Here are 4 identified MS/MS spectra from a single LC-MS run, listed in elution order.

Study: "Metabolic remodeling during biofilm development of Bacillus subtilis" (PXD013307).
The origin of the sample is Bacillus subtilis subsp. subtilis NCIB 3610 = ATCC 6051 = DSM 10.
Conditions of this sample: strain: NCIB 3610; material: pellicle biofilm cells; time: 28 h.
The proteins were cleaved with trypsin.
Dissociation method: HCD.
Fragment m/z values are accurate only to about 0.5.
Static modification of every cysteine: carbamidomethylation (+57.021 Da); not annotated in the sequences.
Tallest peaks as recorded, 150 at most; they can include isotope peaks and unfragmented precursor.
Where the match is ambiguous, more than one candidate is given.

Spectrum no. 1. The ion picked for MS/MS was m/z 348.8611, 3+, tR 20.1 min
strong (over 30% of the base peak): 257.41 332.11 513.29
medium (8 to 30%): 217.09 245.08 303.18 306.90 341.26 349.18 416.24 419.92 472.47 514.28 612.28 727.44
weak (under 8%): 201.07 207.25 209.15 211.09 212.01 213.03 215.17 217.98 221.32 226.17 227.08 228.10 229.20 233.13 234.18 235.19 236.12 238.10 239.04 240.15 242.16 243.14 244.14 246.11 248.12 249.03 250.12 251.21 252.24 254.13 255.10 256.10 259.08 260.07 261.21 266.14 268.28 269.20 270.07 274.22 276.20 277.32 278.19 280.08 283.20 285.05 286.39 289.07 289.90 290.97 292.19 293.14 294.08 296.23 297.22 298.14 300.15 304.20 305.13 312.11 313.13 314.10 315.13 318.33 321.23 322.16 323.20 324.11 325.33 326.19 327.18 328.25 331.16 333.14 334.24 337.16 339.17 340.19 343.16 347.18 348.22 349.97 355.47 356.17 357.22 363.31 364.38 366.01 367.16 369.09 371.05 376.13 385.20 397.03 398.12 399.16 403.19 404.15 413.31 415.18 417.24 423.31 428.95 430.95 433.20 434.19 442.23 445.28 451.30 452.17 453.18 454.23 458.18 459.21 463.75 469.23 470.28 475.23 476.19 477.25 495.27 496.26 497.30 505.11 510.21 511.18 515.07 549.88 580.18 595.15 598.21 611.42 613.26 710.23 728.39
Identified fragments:
  303.18 y2
  416.24 y3
  513.29 y4
  257.41 y4²⁺
  612.28 y5
  306.90 y5²⁺
  727.44 y6
  472.47 y8²⁺
  433.20 b4
  217.09 b4²⁺
  419.92 y7-H2O²⁺
  417.24 y3 isotope
  514.28 y4 isotope
  613.26 y5 isotope
  728.39 y6 isotope
Rank 1: TSEDVPLKR [0.99]
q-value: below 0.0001 | Taxon: Bacillus subtilis

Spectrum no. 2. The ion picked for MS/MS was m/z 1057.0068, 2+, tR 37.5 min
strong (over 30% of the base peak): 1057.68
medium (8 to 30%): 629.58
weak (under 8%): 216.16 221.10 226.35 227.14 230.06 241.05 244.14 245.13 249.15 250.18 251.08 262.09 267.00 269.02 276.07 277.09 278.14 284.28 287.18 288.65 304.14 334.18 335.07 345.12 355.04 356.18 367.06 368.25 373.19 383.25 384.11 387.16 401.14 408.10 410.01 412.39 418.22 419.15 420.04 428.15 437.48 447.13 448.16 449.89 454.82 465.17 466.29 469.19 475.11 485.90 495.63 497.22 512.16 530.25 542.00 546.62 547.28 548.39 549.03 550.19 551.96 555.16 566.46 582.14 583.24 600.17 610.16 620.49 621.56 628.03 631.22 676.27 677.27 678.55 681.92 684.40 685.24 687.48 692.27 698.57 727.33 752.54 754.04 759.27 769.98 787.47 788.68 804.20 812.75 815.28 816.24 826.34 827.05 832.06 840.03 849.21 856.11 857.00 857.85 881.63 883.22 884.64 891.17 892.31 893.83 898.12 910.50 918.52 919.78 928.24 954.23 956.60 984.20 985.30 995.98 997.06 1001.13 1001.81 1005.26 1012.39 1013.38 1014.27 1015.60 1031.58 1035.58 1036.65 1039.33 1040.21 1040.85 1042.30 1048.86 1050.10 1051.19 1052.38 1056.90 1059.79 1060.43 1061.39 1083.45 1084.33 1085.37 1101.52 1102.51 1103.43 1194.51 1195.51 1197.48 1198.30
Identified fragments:
  304.14 y2
  418.22 y3
  547.28 y4
  676.27 y5
  804.20 y6
  891.17 y7
  1101.52 y9
  629.58 y10²⁺
  277.09 b2
  334.18 b3
  447.13 b4
  1012.39 b8
  401.14 y3-NH3
  1083.45 y9-H2O
  620.49 y10-H2O²⁺
  249.15 a2
  1048.86 precursor-NH3²⁺
  448.16 b4 isotope
  548.39 y4 isotope
  892.31 y7 isotope
  1102.51 y9 isotope
Rank 1: IYGIYMDRPLSQEENER [0.99]
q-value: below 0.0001 | Taxon: Bacillus subtilis

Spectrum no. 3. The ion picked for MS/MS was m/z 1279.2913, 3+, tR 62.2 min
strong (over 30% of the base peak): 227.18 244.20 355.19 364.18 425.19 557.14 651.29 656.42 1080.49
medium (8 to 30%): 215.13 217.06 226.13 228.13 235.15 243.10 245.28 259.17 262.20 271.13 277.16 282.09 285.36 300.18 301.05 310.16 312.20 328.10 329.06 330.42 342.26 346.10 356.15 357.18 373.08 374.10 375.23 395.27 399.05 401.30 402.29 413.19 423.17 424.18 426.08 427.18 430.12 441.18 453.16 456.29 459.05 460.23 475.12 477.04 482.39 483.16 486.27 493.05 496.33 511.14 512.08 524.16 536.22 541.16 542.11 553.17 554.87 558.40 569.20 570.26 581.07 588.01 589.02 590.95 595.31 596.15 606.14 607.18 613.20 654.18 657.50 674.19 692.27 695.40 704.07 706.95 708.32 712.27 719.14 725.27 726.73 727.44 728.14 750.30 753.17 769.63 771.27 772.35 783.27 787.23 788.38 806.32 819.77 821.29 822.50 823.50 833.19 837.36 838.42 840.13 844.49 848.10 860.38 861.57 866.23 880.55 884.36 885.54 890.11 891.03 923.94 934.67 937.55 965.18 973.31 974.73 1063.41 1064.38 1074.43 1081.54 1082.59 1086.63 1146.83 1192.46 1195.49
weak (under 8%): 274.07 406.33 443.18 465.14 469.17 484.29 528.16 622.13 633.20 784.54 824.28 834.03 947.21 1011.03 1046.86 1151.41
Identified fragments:
  244.20 y2
  373.08 y3
  486.27 y4
  557.14 y5
  656.42 y6
  771.27 y7
  884.36 y8
  1080.49 y10
  1086.63 y19²⁺
  217.06 b2
  692.27 b7
  227.18 y2-NH3
  469.17 y4-NH3
  947.21 b9-H2O
  657.50 y6 isotope
  885.54 y8 isotope
  1081.54 y10 isotope
Rank 1: DTTTGDTLCDEKDLVILESM(ox)EFPEPVIDVAIEPK [0.99]
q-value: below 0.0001 | Taxon: Bacillus subtilis

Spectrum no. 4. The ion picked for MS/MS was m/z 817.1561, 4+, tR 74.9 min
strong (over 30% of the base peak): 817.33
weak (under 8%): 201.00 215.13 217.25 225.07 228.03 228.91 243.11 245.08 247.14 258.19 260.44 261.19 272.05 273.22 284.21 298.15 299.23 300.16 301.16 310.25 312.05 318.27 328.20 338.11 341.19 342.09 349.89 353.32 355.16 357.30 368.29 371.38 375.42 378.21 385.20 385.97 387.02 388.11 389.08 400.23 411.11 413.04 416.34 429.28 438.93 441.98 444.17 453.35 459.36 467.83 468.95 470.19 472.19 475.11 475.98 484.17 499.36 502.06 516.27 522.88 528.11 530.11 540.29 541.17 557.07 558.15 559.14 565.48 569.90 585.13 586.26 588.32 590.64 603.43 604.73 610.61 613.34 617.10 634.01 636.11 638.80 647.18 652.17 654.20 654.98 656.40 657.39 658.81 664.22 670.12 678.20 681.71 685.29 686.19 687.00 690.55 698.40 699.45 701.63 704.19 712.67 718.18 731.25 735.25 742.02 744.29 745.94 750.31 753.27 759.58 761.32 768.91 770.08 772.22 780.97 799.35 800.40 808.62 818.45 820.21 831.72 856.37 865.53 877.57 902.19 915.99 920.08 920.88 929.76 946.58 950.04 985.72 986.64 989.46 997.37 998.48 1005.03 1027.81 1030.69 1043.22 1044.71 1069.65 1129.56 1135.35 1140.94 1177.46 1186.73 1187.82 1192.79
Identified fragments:
  920.08 y16²⁺
  1005.03 y18²⁺
  1069.65 y19²⁺
  228.03 b2
  472.19 b4
  585.13 b5
  698.40 b6
  997.37 b9
  998.48 b9 isotope
Rank 1: RAEDILALDMEGISLVADYFLICHGNSDK [0.90]
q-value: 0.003 | Taxon: Bacillus subtilis